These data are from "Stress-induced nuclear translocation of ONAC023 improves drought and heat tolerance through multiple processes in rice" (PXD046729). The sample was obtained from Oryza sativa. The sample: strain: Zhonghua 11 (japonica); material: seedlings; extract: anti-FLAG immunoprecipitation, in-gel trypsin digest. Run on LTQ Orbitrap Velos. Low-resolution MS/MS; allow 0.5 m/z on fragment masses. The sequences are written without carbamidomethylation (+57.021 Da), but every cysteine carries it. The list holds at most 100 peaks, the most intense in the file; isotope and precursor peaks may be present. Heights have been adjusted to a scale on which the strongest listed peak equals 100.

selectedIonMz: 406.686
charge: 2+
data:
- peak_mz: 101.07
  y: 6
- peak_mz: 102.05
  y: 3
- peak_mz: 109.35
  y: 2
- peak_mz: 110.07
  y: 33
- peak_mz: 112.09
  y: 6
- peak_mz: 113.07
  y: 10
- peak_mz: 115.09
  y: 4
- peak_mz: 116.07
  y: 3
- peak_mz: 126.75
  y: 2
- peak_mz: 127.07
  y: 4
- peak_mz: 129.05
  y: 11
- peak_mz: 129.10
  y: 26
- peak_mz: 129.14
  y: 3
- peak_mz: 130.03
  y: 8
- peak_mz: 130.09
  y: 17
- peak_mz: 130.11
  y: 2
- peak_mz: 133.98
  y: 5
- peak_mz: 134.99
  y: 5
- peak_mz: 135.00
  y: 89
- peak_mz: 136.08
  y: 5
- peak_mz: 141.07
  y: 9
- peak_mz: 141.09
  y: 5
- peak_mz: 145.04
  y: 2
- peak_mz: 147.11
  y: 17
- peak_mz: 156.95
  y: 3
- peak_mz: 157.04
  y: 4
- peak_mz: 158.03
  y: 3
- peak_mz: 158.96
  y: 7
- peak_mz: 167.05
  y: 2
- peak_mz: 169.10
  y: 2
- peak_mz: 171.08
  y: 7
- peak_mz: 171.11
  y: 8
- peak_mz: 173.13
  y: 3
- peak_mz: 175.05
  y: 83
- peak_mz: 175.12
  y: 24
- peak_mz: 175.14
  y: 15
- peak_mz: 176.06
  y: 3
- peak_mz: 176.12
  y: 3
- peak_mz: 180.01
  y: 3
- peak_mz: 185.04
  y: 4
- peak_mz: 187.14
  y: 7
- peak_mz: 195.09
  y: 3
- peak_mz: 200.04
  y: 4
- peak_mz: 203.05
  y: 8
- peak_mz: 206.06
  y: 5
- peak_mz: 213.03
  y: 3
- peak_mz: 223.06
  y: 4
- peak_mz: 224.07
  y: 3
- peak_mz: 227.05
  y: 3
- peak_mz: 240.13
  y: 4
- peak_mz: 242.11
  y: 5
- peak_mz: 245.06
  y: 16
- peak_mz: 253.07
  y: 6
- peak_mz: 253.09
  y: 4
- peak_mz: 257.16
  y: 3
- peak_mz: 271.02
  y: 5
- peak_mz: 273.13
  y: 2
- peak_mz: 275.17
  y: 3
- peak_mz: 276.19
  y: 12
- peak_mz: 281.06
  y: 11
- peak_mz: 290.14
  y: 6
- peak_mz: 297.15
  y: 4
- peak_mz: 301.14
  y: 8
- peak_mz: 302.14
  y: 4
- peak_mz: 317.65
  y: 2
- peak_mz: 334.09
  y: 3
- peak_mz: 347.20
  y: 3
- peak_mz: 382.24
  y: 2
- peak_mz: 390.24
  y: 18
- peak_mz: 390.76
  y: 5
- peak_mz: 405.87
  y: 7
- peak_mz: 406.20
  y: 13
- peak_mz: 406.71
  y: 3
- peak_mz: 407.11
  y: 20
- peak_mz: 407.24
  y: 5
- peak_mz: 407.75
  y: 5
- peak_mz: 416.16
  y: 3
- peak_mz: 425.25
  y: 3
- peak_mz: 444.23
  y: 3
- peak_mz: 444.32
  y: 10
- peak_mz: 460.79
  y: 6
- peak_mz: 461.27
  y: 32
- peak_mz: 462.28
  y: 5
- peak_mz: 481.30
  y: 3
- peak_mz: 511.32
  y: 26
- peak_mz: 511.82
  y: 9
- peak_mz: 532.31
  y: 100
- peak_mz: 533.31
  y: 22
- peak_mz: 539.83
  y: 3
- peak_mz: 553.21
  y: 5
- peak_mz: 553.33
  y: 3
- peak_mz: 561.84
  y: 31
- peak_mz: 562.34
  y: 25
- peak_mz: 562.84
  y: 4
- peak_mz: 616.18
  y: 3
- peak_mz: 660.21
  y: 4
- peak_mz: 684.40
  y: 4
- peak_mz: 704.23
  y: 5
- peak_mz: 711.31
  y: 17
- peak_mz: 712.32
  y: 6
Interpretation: IS(ph)AAWGK
ID confidence: confident, 99%
Theoretical neutral mass: 811.3630 Da; Share of listed intensity explained: 28%; Cleavages seen: 4 of 6; Residues the ladder does not order: I1-S2, W5-G6
Peak annotations:
ion	m/z
y5	532.31
y4	461.27
b5-H3PO4	511.32
y1-H2O	129.10
y5 iso1	533.31
y3	390.24
y1	147.11
b2	281.06
y6-H3PO4(2+)	301.14
y2-NH3	187.14
a2	253.07
y4 iso1	462.28
y4-NH3	444.23
b3-H2O	334.09